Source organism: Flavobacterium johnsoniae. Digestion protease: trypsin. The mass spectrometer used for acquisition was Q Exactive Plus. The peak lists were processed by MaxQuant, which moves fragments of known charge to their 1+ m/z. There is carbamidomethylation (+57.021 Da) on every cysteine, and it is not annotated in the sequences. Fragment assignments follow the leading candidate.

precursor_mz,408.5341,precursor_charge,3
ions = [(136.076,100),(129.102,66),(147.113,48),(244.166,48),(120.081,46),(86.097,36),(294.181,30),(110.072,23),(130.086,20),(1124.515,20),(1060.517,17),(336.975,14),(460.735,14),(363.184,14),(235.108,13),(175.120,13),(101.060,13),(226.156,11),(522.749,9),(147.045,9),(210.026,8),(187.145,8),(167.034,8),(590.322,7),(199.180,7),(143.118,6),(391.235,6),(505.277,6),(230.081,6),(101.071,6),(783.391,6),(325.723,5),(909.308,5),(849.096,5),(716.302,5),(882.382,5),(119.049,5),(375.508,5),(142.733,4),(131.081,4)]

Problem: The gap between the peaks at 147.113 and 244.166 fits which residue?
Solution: Observed 97.053, residue mass 97.053, matched to proline (P).

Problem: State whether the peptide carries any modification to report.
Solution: Yes, it is modified: oxidation on M3.

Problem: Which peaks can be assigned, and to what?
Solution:
147.113 y1
244.166 y2
391.235 y3
460.735 y7 2+
1124.515 y9
130.086 y1-NH3
226.156 y2-H2O
1060.517 y9-CH4SO
129.102 a2
101.071 Imm-Q
110.072 Imm-H
120.081 Imm-F
136.076 Imm-Y

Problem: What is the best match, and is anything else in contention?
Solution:
- VGM(+15.99)HQYTFPK [99%]

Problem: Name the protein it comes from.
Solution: Alpha-1,2-mannosidase, putative (SAMN05444388_105105, A0A1M5NS02), residues 174 to 183 (shared; other genes: 1).

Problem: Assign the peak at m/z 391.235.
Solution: m/z 391.235 is y3: the last 3 residues (FPK), charge 1+.

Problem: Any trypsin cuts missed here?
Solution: None were missed.

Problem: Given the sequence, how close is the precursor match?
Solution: Calculated m/z: 408.5341; error: 0.0 ppm.